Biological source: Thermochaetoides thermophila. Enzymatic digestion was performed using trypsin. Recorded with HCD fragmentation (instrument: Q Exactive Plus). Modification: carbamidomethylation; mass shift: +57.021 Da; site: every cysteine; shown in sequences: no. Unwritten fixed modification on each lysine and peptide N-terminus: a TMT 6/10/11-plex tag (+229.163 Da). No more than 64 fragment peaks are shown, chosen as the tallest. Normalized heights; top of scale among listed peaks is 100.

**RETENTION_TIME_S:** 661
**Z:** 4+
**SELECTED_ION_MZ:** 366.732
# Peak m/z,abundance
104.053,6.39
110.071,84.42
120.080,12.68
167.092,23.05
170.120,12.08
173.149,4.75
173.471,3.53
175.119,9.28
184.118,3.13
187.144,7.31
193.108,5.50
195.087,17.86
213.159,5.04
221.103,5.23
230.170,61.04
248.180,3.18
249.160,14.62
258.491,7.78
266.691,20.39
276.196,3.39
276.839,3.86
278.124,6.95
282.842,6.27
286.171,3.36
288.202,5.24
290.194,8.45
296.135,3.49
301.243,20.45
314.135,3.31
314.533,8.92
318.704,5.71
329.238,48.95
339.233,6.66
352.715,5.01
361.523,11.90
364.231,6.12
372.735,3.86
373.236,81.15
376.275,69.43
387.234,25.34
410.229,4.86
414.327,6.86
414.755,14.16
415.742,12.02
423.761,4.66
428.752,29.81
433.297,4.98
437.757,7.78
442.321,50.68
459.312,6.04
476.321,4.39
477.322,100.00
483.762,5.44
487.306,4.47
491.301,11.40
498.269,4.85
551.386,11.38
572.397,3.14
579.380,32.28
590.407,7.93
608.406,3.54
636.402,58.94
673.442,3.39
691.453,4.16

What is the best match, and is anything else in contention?
VLHGHTLTK
Assignment confidence: high

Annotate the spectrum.
376.275 is y1 | 477.322 is y2 | 590.407 is y3 | 691.453 is y4 | 414.755 is y5^2 | 276.839 is y5^3 | 329.238 is b1 | 442.321 is b2 | 579.380 is b3 | 290.194 is b3^2 | 636.402 is b4 | 318.704 is b4^2 | 387.234 is b5^2 | 258.491 is b5^3 | 437.757 is b6^2 | 459.312 is y2-H2O | 572.397 is y3-H2O | 673.442 is y4-H2O | 428.752 is b6-H2O^2 | 301.243 is a1 | 414.327 is a2 | 551.386 is a3 | 608.406 is a4 | 167.092 is int HG-CO | 195.087 is int HG | 278.124 is int GHT-H2O | 296.135 is int GHT | 110.071 is immonium H | 230.170 is tag ion

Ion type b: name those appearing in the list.
b1, b2, b3, b4, b5 and b6.